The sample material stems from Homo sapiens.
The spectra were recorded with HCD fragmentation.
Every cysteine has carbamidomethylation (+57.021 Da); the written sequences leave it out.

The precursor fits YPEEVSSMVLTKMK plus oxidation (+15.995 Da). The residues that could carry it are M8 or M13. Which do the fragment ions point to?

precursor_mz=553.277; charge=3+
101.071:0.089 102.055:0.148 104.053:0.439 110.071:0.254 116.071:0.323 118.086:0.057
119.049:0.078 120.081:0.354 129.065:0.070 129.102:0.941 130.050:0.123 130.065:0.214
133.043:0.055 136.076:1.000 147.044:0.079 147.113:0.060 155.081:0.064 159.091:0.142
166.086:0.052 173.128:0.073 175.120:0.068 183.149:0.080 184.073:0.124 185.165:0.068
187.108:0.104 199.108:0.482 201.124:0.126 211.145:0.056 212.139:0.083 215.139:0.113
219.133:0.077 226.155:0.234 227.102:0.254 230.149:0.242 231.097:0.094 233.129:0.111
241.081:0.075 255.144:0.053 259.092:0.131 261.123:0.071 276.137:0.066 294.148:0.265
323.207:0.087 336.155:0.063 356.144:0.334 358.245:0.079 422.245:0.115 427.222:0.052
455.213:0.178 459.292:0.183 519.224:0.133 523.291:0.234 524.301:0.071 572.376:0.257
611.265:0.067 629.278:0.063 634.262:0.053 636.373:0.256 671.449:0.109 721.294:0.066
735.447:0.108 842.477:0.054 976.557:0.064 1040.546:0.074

YPEEVSSMVLTKM(+15.99)K, modified at M13. Supporting ion data: y2 at 294.148, y4 at 523.291 and y5 at 636.373. Fit: M13, not M8.

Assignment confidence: confident, 99%
Peak labels: 136.076 Y immonium, 129.102 y1-18, 104.053 M immonium, 356.144 int PEE, 294.148 y2, 572.376 y5-64, 636.373 y5, 230.149 y2-64, 523.291 y4, 459.292 y4-64, 455.213 int PEEV, 102.055 E immonium, 422.245 y3, 233.129 a2, 671.449 y6-64, 735.447 y6, 358.245 y3-64, 1040.546 y9, 261.123 b2, 276.137 y2-18, 629.278 int PEEVSS, 147.113 y1